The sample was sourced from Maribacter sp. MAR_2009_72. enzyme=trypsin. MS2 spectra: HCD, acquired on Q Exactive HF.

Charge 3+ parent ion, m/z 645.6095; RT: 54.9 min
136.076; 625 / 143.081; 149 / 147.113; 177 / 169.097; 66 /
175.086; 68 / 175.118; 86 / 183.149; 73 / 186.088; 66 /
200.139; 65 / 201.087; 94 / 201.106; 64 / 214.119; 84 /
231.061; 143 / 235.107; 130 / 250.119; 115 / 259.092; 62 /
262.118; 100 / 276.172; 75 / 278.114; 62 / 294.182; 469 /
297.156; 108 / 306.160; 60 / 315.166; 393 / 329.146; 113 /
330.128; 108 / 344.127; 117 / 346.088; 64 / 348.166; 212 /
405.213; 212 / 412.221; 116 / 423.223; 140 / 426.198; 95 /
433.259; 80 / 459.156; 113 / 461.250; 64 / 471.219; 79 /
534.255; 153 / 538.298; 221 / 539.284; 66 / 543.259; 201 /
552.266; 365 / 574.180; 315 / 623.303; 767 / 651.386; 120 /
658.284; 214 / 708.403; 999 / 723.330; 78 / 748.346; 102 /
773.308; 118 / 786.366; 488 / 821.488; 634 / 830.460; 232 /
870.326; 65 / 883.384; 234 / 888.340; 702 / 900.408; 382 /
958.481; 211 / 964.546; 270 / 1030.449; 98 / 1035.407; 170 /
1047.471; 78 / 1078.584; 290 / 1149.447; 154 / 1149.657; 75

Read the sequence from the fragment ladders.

The neutral mass calculated from the precursor m/z 645.6095 and charge 3+ is 1933.807 Da.

y series, read from the C-terminus, beginning at water plus a proton (19.018):
y1 147.113: +128.095 = K
y2 294.182: +147.069 = F
y3 423.223: +129.041 = E
y4 552.266: +129.043 = E
y5 623.303: +71.037 = A
y6 786.366: +163.063 = Y
y7 900.408: +114.042 = N
y8 1047.471: +147.063 = F
Subtract the last y ion from the whole peptide (MH+): 887.34 = a gap, left open

b series from the N-terminal end, starting value H+ (1.007):
b2 200.139: +199.132 = perhaps A + K (order unknown)
b3 315.166: +115.027 = D
b4 412.221: +97.055 = P
b5 543.259: +131.038 = M
b6 658.284: +115.025 = D
b7 773.308: +115.024 = D
b8 888.340: +115.032 = D
b9 1035.407: +147.067 = F
b10 1149.447: +114.040 = N

That gives <gap 199.132>DPMDDDFNYAEEFK; these steps do not settle the rest.

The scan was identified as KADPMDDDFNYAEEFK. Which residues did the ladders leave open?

Gap 199.132 -> KA (199.132)
Calculated mass 1933.804 Da; observed 1933.807 Da.

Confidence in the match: very high
Marked peaks: y5 at 623.303 | b8 at 888.340 | imm Y at 136.076 | y6 at 786.366 | y2 at 294.182 | b3 at 315.166 | y7 at 900.408 | y4 at 552.266 | PMDDD internal at 574.180 | y7-NH3 at 883.384 | b6 at 658.284 | y3-H2O at 405.213 | b5 at 543.259 | y1 at 147.113 | b9 at 1035.407 | b10 at 1149.447 | y4-H2O at 534.255 | DD internal at 231.061 | y3 at 423.223 | YA internal at 235.107 | b7 at 773.308 | DPM internal at 344.127 | b4 at 412.221 | NY-CO internal at 250.119 | DPMD internal at 459.156 | b3-H2O at 297.156 | AEE internal at 330.128 | FN internal at 262.118 | y8-NH3 at 1030.449 | AE internal at 201.087 | y8 at 1047.471 | y2-H2O at 276.172 | b2 at 200.139 | b8-H2O at 870.326 | DDD internal at 346.088 | NY internal at 278.114 | EE internal at 259.092